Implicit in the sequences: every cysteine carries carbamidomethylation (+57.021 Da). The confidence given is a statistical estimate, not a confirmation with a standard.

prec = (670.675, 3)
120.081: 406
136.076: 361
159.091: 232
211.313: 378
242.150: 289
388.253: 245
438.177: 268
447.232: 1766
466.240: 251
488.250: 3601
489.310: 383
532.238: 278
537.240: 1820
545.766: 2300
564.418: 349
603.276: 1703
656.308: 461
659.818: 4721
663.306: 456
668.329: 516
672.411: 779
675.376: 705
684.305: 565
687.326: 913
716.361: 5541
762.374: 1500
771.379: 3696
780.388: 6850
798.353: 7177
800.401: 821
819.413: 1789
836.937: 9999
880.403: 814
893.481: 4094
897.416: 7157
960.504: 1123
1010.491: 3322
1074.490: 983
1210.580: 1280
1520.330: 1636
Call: QQFPWISYGDLWTLAGK (fairly confident, 90%)
Elemental formula: C97H136N22O25
Theoretical neutral mass: 2009.0047 Da
Matched intensity: 8%
Bonds covered: 6 of 16
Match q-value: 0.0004
Source protein: Cytochrome c peroxidase, mitochondrial (PPAR00522_LOCUS15961, A0A7S0V7B4)
Position in protein: 184-200
Annotated peaks:
120.081: 406 Imm-F
136.076: 361 Imm-Y
159.091: 232 Imm-W
211.313: 378 none
242.150: 289 none
388.253: 245 y4
438.177: 268 none
447.232: 1766 none
466.240: 251 none
488.250: 3601 none
489.310: 383 y5
532.238: 278 none
537.240: 1820 none
545.766: 2300 none
564.418: 349 none
603.276: 1703 none
656.308: 461 none
659.818: 4721 none
663.306: 456 none
668.329: 516 none
672.411: 779 none
675.376: 705 y6
684.305: 565 none
687.326: 913 b5
716.361: 5541 none
762.374: 1500 none
771.379: 3696 none
780.388: 6850 none
798.353: 7177 none
800.401: 821 b6
819.413: 1789 none
836.937: 9999 none
880.403: 814 none
893.481: 4094 none
897.416: 7157 none
960.504: 1123 y9
1010.491: 3322 none
1074.490: 983 none
1210.580: 1280 y11
1520.330: 1636 none

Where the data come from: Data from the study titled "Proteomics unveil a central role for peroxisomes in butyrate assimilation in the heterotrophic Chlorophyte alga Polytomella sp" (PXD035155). The sample was obtained from Polytomella sp. SAG 198.80. Sample conditions: strain: SAG 198.80; material: cells; medium: HBP medium with butyrate (1 gC/L); time: exponential growth phase. Proteins were proteolysed with trypsin. The measurements were made on Q Exactive HF.